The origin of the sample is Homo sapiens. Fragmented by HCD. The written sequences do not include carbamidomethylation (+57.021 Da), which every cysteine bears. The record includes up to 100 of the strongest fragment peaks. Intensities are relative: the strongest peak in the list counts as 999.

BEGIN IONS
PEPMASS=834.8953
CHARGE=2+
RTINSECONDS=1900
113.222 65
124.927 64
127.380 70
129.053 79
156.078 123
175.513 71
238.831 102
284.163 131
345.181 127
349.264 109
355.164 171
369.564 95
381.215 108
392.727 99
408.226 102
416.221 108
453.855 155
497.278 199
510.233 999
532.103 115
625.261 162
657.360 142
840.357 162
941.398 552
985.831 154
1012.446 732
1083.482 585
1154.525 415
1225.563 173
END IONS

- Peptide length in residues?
  It contains 17 residues.

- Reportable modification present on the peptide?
  No modifications to list.

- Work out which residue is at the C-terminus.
  Histidine, i.e. H.

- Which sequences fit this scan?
  VTTAAAAAATSQDPEQH [confident]

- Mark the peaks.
  y1 156.078
b3-H2O 284.163
internal TTAA 345.181
internal PEQ 355.164
b6-H2O 497.278
y4 510.233
y5 625.261
b8 657.360
y7 840.357
y8 941.398
y9 1012.446
y10 1083.482
y11 1154.525
y12 1225.563

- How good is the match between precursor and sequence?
  Error +0.6 ppm vs. calculated m/z 834.8948.

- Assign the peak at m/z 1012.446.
  The peak at m/z 1012.446 is assigned to y9, which represents the last 9 residues (ATSQDPEQH), charge 1+.

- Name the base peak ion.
  The peak at m/z 510.233 is the ion y4, which here means the last 4 residues (PEQH), charge 1+.